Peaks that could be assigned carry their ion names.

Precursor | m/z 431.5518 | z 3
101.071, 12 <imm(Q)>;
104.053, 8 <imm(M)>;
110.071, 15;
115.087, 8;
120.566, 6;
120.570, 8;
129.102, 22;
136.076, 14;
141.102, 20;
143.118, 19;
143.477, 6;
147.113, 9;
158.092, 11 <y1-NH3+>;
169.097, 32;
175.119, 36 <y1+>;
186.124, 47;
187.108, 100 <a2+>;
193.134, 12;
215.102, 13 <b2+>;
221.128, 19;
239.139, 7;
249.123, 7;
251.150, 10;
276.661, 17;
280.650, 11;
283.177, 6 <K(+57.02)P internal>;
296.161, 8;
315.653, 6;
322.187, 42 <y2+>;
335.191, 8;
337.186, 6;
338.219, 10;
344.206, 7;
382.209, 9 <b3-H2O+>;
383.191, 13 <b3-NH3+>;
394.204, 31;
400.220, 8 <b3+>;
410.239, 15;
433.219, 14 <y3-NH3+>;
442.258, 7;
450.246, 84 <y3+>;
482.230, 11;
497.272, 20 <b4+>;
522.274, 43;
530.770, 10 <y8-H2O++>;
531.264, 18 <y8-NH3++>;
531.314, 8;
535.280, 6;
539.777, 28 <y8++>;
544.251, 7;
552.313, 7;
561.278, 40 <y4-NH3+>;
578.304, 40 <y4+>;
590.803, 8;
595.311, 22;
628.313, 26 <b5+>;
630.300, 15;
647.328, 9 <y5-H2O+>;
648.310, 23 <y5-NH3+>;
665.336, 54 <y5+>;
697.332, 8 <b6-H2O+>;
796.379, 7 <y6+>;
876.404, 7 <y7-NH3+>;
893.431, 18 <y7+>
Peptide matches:
1) DVK(+57.02)PMSQQFR - 0.90
Elemental formula: C55H89N17O17S | Calculated monoisotopic mass: 1291.6343 Da | Precursor error: -0.6 ppm | Explained intensity: 56% | Cleavages seen: 8 of 9 | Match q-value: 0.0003 | Taxon: Caenorhabditis elegans | Observed mass: 1291.634 Da | Order not shown by the fragments: D1-V2

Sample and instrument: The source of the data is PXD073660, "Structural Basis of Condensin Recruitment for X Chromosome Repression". Organism(s): Caenorhabditis elegans. The sample: treatment: BS3 cross-linking; dose: 0.5 mM BS3; extract: in-gel trypsin digest of cross-linked bands. Proteins were cut into peptides with trypsin. Spectra were acquired on Orbitrap Ascend.